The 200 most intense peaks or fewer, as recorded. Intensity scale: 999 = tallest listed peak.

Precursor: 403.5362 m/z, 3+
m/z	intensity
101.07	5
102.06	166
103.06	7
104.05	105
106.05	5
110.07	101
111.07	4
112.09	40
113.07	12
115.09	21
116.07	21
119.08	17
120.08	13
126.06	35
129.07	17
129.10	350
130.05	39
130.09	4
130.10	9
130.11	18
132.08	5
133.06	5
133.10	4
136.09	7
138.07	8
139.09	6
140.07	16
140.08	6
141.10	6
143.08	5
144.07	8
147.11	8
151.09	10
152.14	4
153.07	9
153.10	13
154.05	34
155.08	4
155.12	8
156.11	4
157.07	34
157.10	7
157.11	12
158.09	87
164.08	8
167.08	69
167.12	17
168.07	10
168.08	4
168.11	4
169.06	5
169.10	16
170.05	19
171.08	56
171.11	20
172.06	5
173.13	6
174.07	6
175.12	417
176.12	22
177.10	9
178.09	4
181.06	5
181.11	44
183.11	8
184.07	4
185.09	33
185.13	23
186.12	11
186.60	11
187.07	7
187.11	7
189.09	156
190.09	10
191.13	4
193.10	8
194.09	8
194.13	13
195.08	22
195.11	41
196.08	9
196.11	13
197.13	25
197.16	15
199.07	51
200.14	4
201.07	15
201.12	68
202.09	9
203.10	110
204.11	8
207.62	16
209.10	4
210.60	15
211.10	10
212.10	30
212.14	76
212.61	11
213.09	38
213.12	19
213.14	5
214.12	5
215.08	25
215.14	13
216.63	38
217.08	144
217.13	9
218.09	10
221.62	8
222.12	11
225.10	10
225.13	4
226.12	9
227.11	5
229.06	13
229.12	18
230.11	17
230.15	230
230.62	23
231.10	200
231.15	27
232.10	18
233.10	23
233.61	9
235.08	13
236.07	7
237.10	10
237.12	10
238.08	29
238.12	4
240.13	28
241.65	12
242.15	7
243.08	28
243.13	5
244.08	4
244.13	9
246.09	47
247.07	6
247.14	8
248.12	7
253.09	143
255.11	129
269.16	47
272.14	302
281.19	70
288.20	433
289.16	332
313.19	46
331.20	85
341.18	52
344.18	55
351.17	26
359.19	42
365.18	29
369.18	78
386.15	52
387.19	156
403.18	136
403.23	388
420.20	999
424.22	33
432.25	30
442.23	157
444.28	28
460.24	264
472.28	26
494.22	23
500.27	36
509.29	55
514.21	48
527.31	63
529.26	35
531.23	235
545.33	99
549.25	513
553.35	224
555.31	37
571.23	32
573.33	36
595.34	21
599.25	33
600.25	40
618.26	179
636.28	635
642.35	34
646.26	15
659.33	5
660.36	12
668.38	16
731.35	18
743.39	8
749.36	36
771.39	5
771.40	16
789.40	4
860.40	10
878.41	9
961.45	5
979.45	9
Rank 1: TKTEISEMNR (secure)
Elemental formula: C48H85N15O19S | Error: +0.1 ppm | Matched intensity: 60% | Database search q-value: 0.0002 | Precursor neutral mass: 1207.587 Da | Order not fixed by the main ion series: T1-K2
Assignments:
102.06 → imm. E
103.06 → imm. E M+1
104.05 → imm. M
112.09 → imm. R-NH3
157.10 → b3-H2O++
157.11 → y1-H2O+
158.09 → y1-NH3+
173.13 → internal-IS-CO
175.12 → y1+
176.12 → y1+ M+1
183.11 → internal-IS-H2O
189.09 → internal-SE-CO
190.09 → internal-SE-CO M+1
199.07 → internal-SE-H2O
201.12 → internal-IS
202.09 → y3-NH3++
203.10 → internal-TE-CO
204.11 → internal-TE-CO M+1
210.60 → y3++
212.14 → b2-H2O+
213.09 → internal-TE-H2O
213.12 → b2-NH3+
215.14 → internal-EI-CO
217.08 → internal-SE
218.09 → internal-SE M+1
221.62 → b4-H2O++
225.13 → internal-EI-H2O
230.15 → b2+
230.62 → b4++
231.10 → internal-TE
231.15 → b2+ M+1
232.10 → internal-TE M+1
243.13 → internal-EI
246.09 → internal-MN
272.14 → y2-NH3+
289.16 → y2+
313.19 → b3-H2O+
331.20 → b3+
341.18 → internal-KTE-H2O
344.18 → internal-TEI
359.19 → internal-KTE
420.20 → y3+
432.25 → a4+
442.23 → b4-H2O+
460.24 → b4+
472.28 → internal-KTEI
531.23 → y4-H2O+
545.33 → a5+
549.25 → y4+
555.31 → b5-H2O+
573.33 → b5+
618.26 → y5-H2O+
636.28 → y5+
642.35 → b6-H2O+
660.36 → b6+
731.35 → y6-H2O+
749.36 → y6+
771.39 → b7-H2O+
789.40 → b7+
860.40 → y7-H2O+
878.41 → y7+
961.45 → y8-H2O+
979.45 → y8+

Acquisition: The protease here was trypsin. The instrument in this experiment was Orbitrap Fusion Lumos.